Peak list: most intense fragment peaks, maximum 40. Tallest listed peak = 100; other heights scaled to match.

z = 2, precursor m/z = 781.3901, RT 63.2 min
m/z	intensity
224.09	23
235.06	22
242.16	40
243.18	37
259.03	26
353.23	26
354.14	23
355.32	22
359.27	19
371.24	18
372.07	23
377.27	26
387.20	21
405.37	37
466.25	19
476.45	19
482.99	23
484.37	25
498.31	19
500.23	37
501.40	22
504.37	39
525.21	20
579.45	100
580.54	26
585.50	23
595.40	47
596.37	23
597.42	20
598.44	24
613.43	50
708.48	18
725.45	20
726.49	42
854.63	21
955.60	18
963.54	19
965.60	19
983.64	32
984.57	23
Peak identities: {"y6": 579.45, "b2 +EE": 259.03, "b3 +L": 372.07, "b4 +Q": 500.23, "b5 +L": 613.43, "b6 +L": 726.49, "b7 +Q": 854.63, "b8 +E": 983.64, "b5-H2O": 595.40, "b8-H2O": 965.60, "a5": 585.50, "y7 or b6-H2O": 708.48, "y6 isotope": 580.54, "b8 isotope": 984.57}
Ranking:
1) EELQLLQEPGSYVG (confidence 99%)
PTMs: none; Chemical formula: C69H108N16O25; Monoisotopic mass: 1560.7672 Da; Intensity explained: 44%; Bond coverage: 7 of 13; Measured neutral mass: 1560.766 Da; Order not fixed by the main ion series: P9-G14

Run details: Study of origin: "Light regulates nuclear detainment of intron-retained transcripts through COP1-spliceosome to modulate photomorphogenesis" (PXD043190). The analysed material came from Arabidopsis thaliana. Immunoprecipitation of tagged DCS proteins, on-bead Lys-C/trypsin digestion, StageTip cleanup; Easy-nLC 1200 with a 35 cm C18 column, 75 min gradient; Orbitrap Eclipse DDA with HCD fragmentation and ion-trap MS2. Conditions of this sample: genotype: DCS4 overexpression (Flag tag); treatment: immunoprecipitation bait DCS4 (Flag tag). Protease for the digest: trypsin. Frag. method: HCD. Fragment m/z values are accurate only to about 0.5.